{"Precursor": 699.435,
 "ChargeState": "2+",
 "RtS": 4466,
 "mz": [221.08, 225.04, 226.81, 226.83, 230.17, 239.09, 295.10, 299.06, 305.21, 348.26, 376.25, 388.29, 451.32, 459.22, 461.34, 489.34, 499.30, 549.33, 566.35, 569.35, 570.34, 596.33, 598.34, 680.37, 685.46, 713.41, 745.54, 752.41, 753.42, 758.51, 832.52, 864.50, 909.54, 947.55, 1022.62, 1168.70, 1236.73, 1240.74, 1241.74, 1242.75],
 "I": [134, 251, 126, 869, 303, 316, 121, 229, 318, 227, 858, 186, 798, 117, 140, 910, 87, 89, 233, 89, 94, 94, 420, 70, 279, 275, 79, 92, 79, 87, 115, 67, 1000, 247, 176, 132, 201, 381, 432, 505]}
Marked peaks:
m/z 451.32: y1
m/z 566.35: y2
m/z 713.41: y3
m/z 909.54: y5
m/z 1022.62: y6
m/z 376.25: b1
m/z 489.34: b2
m/z 685.46: b4
m/z 832.52: b5
m/z 947.55: b6
m/z 348.26: a1
m/z 461.34: a2
m/z 459.22: internal-PVFD
m/z 305.21: intact tag
Best match: [TMTpro]-ALPVFDK[TMTpro], 98%
Monoisotopic mass: 1396.8575 Da
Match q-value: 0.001

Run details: Digestion: trypsin. For these measurements the instrument was Orbitrap Fusion Lumos.